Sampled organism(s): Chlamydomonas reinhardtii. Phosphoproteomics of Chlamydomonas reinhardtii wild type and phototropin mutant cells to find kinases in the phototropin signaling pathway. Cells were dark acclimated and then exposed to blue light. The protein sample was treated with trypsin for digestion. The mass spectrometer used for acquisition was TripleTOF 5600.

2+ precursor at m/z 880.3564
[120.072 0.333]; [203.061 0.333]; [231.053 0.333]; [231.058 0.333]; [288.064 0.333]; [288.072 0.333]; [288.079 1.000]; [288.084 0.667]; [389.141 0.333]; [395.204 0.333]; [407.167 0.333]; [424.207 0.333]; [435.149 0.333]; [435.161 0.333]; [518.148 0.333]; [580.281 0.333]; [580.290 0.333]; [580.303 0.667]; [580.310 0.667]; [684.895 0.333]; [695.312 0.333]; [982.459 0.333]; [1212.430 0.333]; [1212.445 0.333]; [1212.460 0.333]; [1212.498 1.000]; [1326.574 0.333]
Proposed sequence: DDGFIDDGDDDGGAYGR (confidence 90%)
PTMs: none; Elemental formula: C71H98N20O33; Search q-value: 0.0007; Stretches of unproven order: D6-D10, G12-A14, Y15-R17
Fragment assignments:
231.058	b2
288.084	b3
395.204	y3
435.149	b4
580.281	y6
695.312	y7
1212.445	y12